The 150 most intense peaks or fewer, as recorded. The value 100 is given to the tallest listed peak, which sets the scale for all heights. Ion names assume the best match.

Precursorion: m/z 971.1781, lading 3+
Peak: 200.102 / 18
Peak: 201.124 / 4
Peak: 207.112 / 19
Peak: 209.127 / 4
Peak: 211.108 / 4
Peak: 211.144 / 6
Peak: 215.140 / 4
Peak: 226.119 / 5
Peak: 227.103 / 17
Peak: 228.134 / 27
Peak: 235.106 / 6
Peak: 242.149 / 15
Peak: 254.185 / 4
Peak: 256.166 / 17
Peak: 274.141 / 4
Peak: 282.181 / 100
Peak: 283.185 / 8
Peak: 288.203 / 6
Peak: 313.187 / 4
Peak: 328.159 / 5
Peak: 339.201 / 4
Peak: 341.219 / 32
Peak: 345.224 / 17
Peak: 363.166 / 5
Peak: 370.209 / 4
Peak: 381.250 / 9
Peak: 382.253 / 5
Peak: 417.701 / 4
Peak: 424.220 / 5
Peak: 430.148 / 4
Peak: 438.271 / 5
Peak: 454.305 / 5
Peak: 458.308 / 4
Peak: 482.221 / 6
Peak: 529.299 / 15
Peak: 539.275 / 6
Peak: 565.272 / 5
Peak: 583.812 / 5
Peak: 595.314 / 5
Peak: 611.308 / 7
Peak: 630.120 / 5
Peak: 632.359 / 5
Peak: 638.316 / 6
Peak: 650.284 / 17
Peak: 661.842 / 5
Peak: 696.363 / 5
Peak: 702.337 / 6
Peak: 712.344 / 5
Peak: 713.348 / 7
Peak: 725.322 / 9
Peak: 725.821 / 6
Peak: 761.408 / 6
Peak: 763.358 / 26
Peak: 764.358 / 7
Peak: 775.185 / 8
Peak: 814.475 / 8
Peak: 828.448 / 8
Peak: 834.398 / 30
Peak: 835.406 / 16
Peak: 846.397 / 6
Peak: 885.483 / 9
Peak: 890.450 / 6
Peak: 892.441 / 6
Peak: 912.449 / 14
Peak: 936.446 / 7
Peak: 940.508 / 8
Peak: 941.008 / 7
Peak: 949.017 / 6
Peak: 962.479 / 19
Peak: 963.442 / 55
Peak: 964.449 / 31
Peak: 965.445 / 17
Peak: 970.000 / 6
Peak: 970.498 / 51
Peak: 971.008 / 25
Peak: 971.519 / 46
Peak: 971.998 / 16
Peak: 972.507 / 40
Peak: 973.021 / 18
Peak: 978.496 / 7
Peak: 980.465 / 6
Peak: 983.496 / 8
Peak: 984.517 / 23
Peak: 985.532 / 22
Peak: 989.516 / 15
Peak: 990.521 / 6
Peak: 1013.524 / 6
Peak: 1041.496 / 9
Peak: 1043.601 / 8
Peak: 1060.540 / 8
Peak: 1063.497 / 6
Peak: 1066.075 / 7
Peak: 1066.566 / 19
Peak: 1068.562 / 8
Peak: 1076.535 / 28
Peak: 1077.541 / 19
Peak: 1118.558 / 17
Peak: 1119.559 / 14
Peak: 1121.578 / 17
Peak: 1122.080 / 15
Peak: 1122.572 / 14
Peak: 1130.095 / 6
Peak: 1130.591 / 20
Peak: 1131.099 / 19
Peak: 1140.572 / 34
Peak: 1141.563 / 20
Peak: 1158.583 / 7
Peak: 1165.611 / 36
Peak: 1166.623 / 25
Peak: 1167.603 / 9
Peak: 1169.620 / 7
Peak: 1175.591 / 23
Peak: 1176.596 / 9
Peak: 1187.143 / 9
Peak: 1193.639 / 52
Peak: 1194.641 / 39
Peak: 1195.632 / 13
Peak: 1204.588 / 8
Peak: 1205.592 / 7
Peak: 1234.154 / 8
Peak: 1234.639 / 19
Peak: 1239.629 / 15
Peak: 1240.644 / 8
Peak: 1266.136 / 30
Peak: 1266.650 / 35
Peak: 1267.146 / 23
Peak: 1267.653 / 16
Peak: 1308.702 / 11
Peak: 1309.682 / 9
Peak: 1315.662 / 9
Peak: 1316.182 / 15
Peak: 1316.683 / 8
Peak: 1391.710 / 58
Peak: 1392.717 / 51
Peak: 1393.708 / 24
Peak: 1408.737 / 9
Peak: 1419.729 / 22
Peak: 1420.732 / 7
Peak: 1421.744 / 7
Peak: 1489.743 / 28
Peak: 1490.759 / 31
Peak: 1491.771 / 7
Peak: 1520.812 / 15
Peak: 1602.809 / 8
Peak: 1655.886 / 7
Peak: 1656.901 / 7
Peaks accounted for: 611.308 -> y(5), 1068.562 -> y(10), 1165.611 -> y(11) +P, 1391.710 -> y(13) +PE, 696.363 -> y(13)^2, 1490.759 -> y(14) +V, 1158.583 -> y(21)^2, 1266.136 -> y(24)^2 +GGT, 1315.662 -> y(25)^2 +V, 282.181 -> b(3) +[+26.0157]-AAL, 381.250 -> b(4) +V, 438.271 -> b(5) +G, 661.842 -> b(13)^2, 1520.812 -> b(15) +VV, 912.449 -> y(17)-H2O^2, 1167.603 -> b(12)-H2O, 1309.682 -> b(26)-H2O^2, 254.185 -> a(3), 341.219 -> int. ALVG, 283.185 -> b(3) M+1, 1166.623 -> y(11) M+1, 1392.717 -> y(13) M+1, 1491.771 -> y(14) M+1
Peptide call: [+26.0157]-AALVGGTTM[+15.9949]IIDHVVPEPGSSLLTSFEK - unlikely

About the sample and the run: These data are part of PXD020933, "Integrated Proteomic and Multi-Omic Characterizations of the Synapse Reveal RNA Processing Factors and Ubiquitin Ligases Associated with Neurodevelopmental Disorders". Species in the dataset: Homo sapiens and Mus musculus. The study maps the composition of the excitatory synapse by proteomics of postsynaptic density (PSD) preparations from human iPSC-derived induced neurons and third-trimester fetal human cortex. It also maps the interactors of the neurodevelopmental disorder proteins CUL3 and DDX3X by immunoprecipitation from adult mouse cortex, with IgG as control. The sample: strain: hiPSC-derived induced neurons; material: induced neurons; time: 3 weeks; extract: postsynaptic density fraction. Proteins were proteolysed with trypsin. MS/MS on Q Exactive, fragmentation by HCD.